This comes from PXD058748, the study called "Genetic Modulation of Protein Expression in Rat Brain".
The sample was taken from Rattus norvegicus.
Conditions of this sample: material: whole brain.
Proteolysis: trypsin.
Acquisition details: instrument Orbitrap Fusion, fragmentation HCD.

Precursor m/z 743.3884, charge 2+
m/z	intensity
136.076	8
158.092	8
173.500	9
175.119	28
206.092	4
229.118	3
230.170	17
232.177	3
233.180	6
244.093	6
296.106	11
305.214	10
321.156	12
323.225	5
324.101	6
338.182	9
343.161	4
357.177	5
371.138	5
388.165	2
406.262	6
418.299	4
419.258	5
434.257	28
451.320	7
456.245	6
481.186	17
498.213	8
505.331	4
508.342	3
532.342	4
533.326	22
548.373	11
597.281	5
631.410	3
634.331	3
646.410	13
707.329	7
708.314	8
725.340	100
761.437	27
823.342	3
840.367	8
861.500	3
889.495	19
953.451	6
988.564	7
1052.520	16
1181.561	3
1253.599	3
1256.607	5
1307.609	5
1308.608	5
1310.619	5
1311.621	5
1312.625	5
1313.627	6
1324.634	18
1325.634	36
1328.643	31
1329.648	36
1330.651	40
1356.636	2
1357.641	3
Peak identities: 175.12 [y1], 338.18 [y2], 498.21 [y3], 597.28 [y4], 725.34 [y5], 840.37 [y6], 953.45 [y7], 1052.52 [y8], 434.26 [b1], 533.33 [b2], 646.41 [b3], 761.44 [b4], 889.50 [b5], 988.56 [b6], 158.09 [y1-NH3], 321.16 [y2-NH3], 481.19 [y3-NH3], 708.31 [y5-NH3], 823.34 [y6-NH3], 406.26 [a1], 505.33 [a2], 861.50 [a5], 229.12 [LD internal], 244.09 [DQ internal], 296.11 [C(cam)Y-CO internal], 324.10 [C(cam)Y internal], 343.16 [DQV internal], 357.18 [LDQ internal], 388.17 [QVC(cam) internal], 456.25 [VLDQ internal], 136.08 [imm Y], 305.21 [tag ion]
Top candidate: (tmtpro)-EVLDQVC(cam)YR (prob. 0.99)
Backbone bonds with an ion: 8 of 8; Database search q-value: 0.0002; From protein: Splicing factor 3A subunit 1 (Sf3a1, D3ZQM0); Species: Rattus norvegicus; Measured neutral mass: 1484.762 Da; Order not shown by the fragments: none